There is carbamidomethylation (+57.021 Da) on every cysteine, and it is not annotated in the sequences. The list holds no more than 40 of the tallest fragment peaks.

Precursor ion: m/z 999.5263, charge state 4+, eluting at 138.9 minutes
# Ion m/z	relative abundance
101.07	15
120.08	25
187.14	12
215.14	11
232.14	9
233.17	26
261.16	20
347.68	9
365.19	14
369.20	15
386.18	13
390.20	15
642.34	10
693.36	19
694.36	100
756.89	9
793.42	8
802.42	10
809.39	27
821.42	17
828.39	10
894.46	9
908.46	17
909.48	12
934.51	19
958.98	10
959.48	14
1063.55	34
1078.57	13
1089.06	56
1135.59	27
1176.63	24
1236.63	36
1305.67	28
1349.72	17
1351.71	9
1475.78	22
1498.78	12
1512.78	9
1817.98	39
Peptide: STNTAM(ox)IQTSKTEITELRRTLQGLEIELQSQLSMK (fairly confident, 90%)
Precursor error: +1.2 ppm
Share of listed intensity explained: 33%
Protein: Keratin, type I cytoskeletal 13 (KRT13, P13646)
Residues: 308-342
Protein's organism: Homo sapiens
Neutral mass: 3994.076 Da
Residues whose order the peaks leave open: S1-R19, T20-L21, G23-L24, S30-L32, S33-K35
Peaks accounted for: 365.19 [y3], 693.36 [y6], 821.42 [y7], 934.51 [y8], 1063.55 [y9], 1176.63 [y10], 1305.67 [y11], 1475.78 [y13], 802.42 [y14 2+], 1817.98 [y16], 793.42 [y14-H2O 2+], 1349.72 [y23-NH3 2+], 101.07 [imm(Q)]

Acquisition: Species sampled: Homo sapiens. Conditions of this sample: material: stimulated saliva; extract: LysC and trypsin digest; method: nano-LC C18 reversed phase, Q Exactive HF, top12 DDA HCD. Tandem mass spectra were obtained by HCD.